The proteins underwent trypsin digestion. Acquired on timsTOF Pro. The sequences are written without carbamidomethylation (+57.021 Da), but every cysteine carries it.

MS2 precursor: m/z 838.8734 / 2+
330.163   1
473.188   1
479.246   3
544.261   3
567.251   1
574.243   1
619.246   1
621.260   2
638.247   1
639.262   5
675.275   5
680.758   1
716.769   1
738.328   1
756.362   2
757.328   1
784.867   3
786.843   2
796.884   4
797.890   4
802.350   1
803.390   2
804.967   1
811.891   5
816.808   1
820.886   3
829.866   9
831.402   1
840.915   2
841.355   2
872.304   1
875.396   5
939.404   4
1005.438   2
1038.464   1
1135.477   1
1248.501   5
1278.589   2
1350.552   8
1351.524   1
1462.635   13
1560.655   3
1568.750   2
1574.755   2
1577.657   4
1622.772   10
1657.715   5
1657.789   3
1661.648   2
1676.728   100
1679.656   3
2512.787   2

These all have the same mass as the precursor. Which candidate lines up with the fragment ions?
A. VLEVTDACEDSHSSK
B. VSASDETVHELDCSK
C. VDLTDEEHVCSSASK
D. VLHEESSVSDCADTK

Choose C, VDLTDEEHVCSSASK. The number of matched b and y ions is 1 for A, 1 for B, 11 for C and 1 for D.

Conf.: fairly confident
Peak assignments: 330.163 internal DLT, 479.246 y5, 544.261 b5, 567.251 y10 2+, 621.260 y6-H2O, 639.262 y6, 675.275 y12 2+, 738.328 y7, 802.350 b7, 829.866 parent-H2O 2+, 875.396 y8, 939.404 b8, 1038.464 b9, 1248.501 y11, 1462.635 y13, 1560.655 y14-NH3, 1577.657 y14, 1676.728 parent